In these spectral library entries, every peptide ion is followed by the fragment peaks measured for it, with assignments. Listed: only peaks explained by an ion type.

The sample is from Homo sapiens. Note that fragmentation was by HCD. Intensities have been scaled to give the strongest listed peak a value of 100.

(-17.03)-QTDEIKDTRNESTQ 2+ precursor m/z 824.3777
130.05 | 14 "y1-NH3"
147.08 | 45 "y1"
195.08 | 7 "b2-H2O"
242.19 | 6 "IK internal"
245.08 | 44 "DE internal"
248.12 | 26 "y2"
310.10 | 6 "b3-H2O"
328.11 | 22 "b3"
335.16 | 6 "y3"
429.16 | 18 "a4"
439.15 | 9 "b4-H2O"
457.16 | 92 "b4"
539.76 | 30 "y9²⁺"
542.25 | 14 "a5"
570.24 | 15 "b5"
596.30 | 33 "y10²⁺"
651.82 | 9 "y11-H2O²⁺"
657.30 | 20 "b11²⁺"
660.82 | 16 "y11²⁺"
700.82 | 19 "b12²⁺"
718.34 | 8 "y12²⁺"
734.34 | 15 "y6"
742.34 | 19 "b13-H2O²⁺"
751.34 | 28 "b13²⁺"
760.35 | 14 "y13-NH3²⁺"
813.36 | 38 "b7"
815.37 | 48 "precursor-H2O²⁺"
815.87 | 59 "precursor-NH3²⁺"
835.39 | 71 "y7"
950.42 | 100 "y8"
1060.50 | 6 "y9-H2O"
1061.49 | 10 "y9-NH3"
1070.51 | 7 "b9"
1078.51 | 84 "y9"
1184.55 | 6 "b10"
1191.59 | 13 "y10"
1313.60 | 15 "b11"
1382.62 | 7 "b12-H2O"
1400.63 | 11 "b12"
1483.66 | 7 "b13-H2O"
1501.67 | 9 "b13"
Estimated probability: 99%

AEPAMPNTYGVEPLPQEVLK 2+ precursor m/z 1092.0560
129.10 | 10 "y1-H2O"
130.09 | 6 "y1-NH3"
141.10 | 19 "PA-CO internal"
147.11 | 12 "y1"
169.10 | 100 "PA internal"
173.09 | 7 "a2"
201.09 | 15 "b2"
212.10 | 19 "PN internal"
226.12 | 7 "PQ internal"
260.20 | 15 "y2"
295.14 | 11 "PNT-H2O internal"
298.14 | 26 "b3"
300.14 | 46 "PAM internal"
313.15 | 25 "PNT internal"
341.18 | 11 "a4"
351.17 | 7 "b4-H2O"
355.16 | 21 "PQE internal"
359.26 | 9 "y3"
369.18 | 72 "b4"
454.23 | 13 "PQEV internal"
472.22 | 11 "a5"
476.21 | 9 "PNTY internal"
488.31 | 7 "y4"
500.22 | 48 "b5"
511.23 | 6 "PAMPN internal"
567.31 | 8 "PQEVL internal"
632.31 | 14 "PNTYGV internal"
664.37 | 8 "PLPQEV internal"
713.42 | 95 "y6"
833.45 | 11 "y15-H2O²⁺"
833.94 | 17 "y15-NH3²⁺"
842.45 | 38 "y15²⁺"
907.97 | 14 "y16²⁺"
923.56 | 99 "y8"
992.02 | 35 "y18²⁺"
1034.59 | 13 "y9-H2O"
1052.60 | 44 "y9"
1151.67 | 12 "y10"
1208.69 | 62 "y11"
1371.75 | 28 "y12"
1472.81 | 13 "y13"
1586.84 | 7 "y14"
1665.88 | 6 "y15-H2O"
1683.90 | 98 "y15"
Estimated probability: 99%

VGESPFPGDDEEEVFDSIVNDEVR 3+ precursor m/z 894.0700
102.05 | 4 "immonium E"
120.08 | 51 "immonium F"
173.13 | 3 "SI-CO internal"
175.12 | 19 "y1"
201.12 | 12 "SI internal"
263.10 | 15 "FD internal"
274.19 | 13 "y2"
332.12 | 13 "FDS-H2O internal"
350.13 | 5 "FDS internal"
403.23 | 13 "y3"
518.26 | 5 "y4"
589.29 | 4 "a6"
599.28 | 11 "b6-H2O"
617.29 | 32 "b6"
632.30 | 42 "y5"
714.34 | 5 "b7"
731.37 | 100 "y6"
844.46 | 15 "y7"
931.48 | 23 "y8"
1028.51 | 3 "y9-H2O"
1046.50 | 23 "y9"
1193.58 | 12 "y10"
1292.66 | 3 "y11"
1388.55 | 21 "b13"
Estimated probability: 99%

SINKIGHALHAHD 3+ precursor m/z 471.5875
110.07 | 22 "immonium H"
173.13 | 100 "a2"
181.11 | 4 "HA-CO internal"
195.09 | 2 "GH internal"
201.12 | 10 "b2"
209.11 | 9 "HA internal"
243.15 | 10 "NK internal"
251.15 | 2 "LH internal"
253.09 | 7 "y2-H2O"
266.13 | 2 "GHA internal"
271.11 | 25 "y2"
308.17 | 2 "IGH internal"
322.19 | 7 "HAL internal"
342.14 | 11 "y3"
356.23 | 9 "INK internal"
379.21 | 3 "IGHA internal"
393.23 | 4 "ALHA internal"
413.25 | 2 "NKIG internal"
429.21 | 2 "y8²⁺"
461.19 | 3 "y4-H2O"
479.20 | 9 "y4"
485.75 | 2 "y9²⁺"
549.80 | 2 "y10²⁺"
592.29 | 8 "y5"
598.31 | 3 "y11-NH3²⁺"
606.82 | 4 "y11²⁺"
663.32 | 10 "y6"
750.43 | 2 "b7"
800.38 | 3 "y7"
857.41 | 10 "y8"
970.49 | 7 "y9"
Estimated probability: 99%

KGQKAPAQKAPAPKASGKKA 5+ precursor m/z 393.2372
169.10 | 51 "b2-NH3"
186.12 | 16 "b2"
213.13 | 11 "b4-NH3²⁺"
218.15 | 29 "y2"
226.16 | 28 "PK internal"
240.13 | 41 "APA internal"
248.16 | 11 "b5-H2O²⁺"
248.65 | 71 "b5-NH3²⁺"
257.16 | 29 "b5²⁺"
297.16 | 24 "b3-NH3"
314.18 | 15 "b3"
318.86 | 43 "y10³⁺"
336.87 | 16 "b10³⁺"
341.21 | 10 "b7²⁺"
384.74 | 10 "y8-H2O²⁺"
385.22 | 33 "GQKA internal"
389.83 | 13 "precursor-NH3⁵⁺"
390.03 | 10 "precursor-NH3⁵⁺ M+1"
405.23 | 11 "b8²⁺"
425.25 | 23 "b13³⁺"
429.26 | 20 "y9²⁺"
442.28 | 28 "b4"
460.77 | 9 "b9-NH3²⁺"
468.79 | 9 "y10-H2O²⁺"
469.28 | 28 "b9²⁺"
472.29 | 13 "y5-H2O"
477.79 | 100 "y10²⁺"
483.96 | 63 "y15³⁺"
490.30 | 21 "y5"
495.30 | 10 "b5-H2O"
496.29 | 43 "b5-NH3"
513.31 | 28 "b5"
561.34 | 35 "y6"
569.34 | 25 "PKASGK internal"
577.36 | 9 "y12²⁺"
664.38 | 9 "b7-NH3"
689.43 | 11 "y7"
786.48 | 48 "y8"
809.47 | 12 "b8"
954.57 | 12 "y10"
Estimated probability: 99%